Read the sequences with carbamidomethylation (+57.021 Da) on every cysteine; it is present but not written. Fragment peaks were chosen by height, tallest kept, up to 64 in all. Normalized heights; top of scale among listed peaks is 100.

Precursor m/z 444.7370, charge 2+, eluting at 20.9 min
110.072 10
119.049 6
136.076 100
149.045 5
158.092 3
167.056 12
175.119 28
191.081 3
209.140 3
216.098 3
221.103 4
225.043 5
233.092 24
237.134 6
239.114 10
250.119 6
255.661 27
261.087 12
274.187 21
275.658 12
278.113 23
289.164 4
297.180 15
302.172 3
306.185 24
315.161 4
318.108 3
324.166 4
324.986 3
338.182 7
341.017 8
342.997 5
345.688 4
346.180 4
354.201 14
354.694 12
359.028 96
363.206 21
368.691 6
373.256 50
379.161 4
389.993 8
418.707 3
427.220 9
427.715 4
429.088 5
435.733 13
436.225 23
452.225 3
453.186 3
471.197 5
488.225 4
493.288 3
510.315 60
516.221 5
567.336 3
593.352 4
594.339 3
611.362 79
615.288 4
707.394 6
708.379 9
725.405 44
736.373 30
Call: YNTHVVR
Chance of being right: 0.99
Competing matches: n/a
Mods: none
Elemental formula: C39H61N13O11
Monoisotopic mass: 887.4613 Da
Mass error: -2.1 ppm
Explained intensity: 70%
Bonds covered: 6 of 6
From protein: Protein Wnt-16 (WNT16, Q9UBV4)
Location: 329-335
Observed mass: 887.459 Da
Identified fragments: y1 175.119 | y2 274.187 | y3 373.256 | y4 510.315 | y4^2 255.661 | y5 611.362 | y5^2 306.185 | y6 725.405 | y6^2 363.206 | b2 278.113 | b3 379.161 | b4 516.221 | b5 615.288 | y1-NH3 158.092 | y4-NH3 493.288 | y5-H2O 593.352 | y5-NH3 594.339 | y5-H2O^2 297.180 | y6-H2O 707.394 | y6-NH3 708.379 | y6-H2O^2 354.201 | y6-NH3^2 354.694 | b2-NH3 261.087 | a2 250.119 | a4 488.225 | precursor-H2O^2 435.733 | precursor-NH3^2 436.225 | internal HV-CO 209.140 | internal NT 216.098 | internal TH-H2O 221.103 | internal HV 237.134 | internal TH 239.114 | internal THV 338.182 | internal NTHV 452.225 | imm. H 110.072 | imm. Y 136.076

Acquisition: This one is from Homo sapiens. MS2 fragmentation method: HCD.